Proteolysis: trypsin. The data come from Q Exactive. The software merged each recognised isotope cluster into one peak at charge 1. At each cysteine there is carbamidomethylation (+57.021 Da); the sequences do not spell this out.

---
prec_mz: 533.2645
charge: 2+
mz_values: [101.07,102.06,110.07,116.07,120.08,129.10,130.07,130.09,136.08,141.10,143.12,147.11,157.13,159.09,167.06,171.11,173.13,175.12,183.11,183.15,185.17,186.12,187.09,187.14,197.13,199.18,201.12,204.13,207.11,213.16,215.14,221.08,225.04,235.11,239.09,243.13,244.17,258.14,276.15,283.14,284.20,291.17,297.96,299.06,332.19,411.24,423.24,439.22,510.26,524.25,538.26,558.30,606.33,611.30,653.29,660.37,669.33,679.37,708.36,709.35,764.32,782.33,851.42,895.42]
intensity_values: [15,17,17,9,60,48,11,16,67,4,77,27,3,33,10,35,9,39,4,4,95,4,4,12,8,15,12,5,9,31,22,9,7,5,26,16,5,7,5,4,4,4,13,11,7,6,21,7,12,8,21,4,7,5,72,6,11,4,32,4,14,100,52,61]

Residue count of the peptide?
It contains 9 residues.

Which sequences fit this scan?
GLLEDDTFR (99%)

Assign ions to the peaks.
| m/z | ion |
|---|---|
| 782.33 | y6 |
| 143.12 | a2 |
| 653.29 | y5 |
| 895.42 | y7 |
| 120.08 | Imm-F |
| 175.12 | y1 |
| 171.11 | b2 |
| 215.14 | int. LE-CO |
| 423.24 | y3 |
| 538.26 | y4 |
| 102.06 | Imm-E |
| 243.13 | int. LE |
| 764.32 | y6-H2O |
| 510.26 | b5-H2O |
| 284.20 | b3 |

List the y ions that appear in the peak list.
y1, y3, y4, y5, y6 and y7.

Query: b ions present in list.
b2 and b3.

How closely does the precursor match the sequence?
m/z calculated: 533.2642. Resulting error: +0.6 ppm.

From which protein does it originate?
CHAT domain-containing protein (Tb10.70.5860, Q38C46), residues 1375 to 1383.